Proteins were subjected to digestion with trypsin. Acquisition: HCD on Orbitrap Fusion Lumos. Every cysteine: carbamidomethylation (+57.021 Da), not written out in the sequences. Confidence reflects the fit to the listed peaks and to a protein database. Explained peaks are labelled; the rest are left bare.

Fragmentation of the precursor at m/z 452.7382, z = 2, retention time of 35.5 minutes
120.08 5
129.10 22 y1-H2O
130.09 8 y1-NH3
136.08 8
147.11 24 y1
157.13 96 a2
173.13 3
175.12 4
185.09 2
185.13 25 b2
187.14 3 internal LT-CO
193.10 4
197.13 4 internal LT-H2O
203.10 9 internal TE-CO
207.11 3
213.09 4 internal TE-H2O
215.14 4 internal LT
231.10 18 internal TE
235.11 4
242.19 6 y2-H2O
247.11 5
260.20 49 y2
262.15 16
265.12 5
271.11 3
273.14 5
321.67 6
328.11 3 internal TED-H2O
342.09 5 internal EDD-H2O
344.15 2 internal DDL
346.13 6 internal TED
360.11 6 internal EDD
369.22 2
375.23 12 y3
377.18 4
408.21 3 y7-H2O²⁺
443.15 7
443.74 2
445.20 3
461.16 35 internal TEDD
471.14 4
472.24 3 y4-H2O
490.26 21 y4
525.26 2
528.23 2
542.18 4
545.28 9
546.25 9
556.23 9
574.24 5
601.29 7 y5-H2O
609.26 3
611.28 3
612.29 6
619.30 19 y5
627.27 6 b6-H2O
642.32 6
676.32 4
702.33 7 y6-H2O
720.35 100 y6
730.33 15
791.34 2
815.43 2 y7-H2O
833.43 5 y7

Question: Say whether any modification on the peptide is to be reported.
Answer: No reportable modification.

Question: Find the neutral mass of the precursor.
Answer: By the relation M = (m/z − 1.00728) × 2, M is 903.462 Da.

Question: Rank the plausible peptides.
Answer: ALTEDDLK, near certain

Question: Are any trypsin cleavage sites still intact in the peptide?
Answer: No missed sites.